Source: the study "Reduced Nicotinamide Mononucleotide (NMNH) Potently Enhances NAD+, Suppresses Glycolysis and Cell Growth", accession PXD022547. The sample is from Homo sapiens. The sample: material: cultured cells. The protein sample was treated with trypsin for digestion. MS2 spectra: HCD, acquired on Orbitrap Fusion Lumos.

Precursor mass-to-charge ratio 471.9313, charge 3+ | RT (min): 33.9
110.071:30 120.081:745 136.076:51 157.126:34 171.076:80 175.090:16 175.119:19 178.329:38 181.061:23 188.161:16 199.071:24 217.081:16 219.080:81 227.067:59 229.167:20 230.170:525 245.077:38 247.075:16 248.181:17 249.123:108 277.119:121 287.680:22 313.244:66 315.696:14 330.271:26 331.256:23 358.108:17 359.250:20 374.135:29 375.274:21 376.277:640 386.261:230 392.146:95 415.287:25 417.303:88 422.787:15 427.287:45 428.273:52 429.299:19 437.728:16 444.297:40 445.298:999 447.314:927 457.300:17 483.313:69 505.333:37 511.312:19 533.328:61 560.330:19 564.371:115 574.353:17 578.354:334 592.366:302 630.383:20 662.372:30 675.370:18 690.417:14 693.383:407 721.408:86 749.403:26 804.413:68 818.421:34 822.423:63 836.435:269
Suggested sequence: SK[TMT6plex]FEDMAK[TMT6plex]
Match confidence: 99%
Modified residues: a TMT 6/10/11-plex tag on K2 and a TMT 6/10/11-plex tag on K8 | Molecular formula: C57[13C]8H106N12[15N]2O18S | Share of listed intensity explained: 85% | Protein match: High mobility group protein B2 (HMGB2, P26583) | Protein's organism: Homo sapiens | Observed mass: 1412.772 Da | Order not fixed by the main ion series: S1-K2
Matched peaks: 120.081: imm. F; 217.081: int(ED-CO); 219.080: int(DM-CO); 227.067: int(ED-H2O); 230.170: cleaved tag; 245.077: int(ED); 247.075: int(DM); 249.123: int(FE-CO); 277.119: int(FE); 287.680: b3-H2O^2; 359.250: y1-NH3; 374.135: int(FED-H2O); 376.277: y1; 392.146: int(FED); 417.303: a2; 427.287: b2-H2O; 428.273: b2-NH3; 429.299: y2-H2O; 445.298: b2; 447.314: y2; 505.333: int(K[TMT6plex]F); 564.371: a3; 574.353: b3-H2O; 578.354: y3; 592.366: b3; 675.370: y4-H2O; 693.383: y4; 721.408: b4; 749.403: int(K[TMT6plex]FED); 804.413: y5-H2O; 818.421: b5-H2O; 822.423: y5; 836.435: b5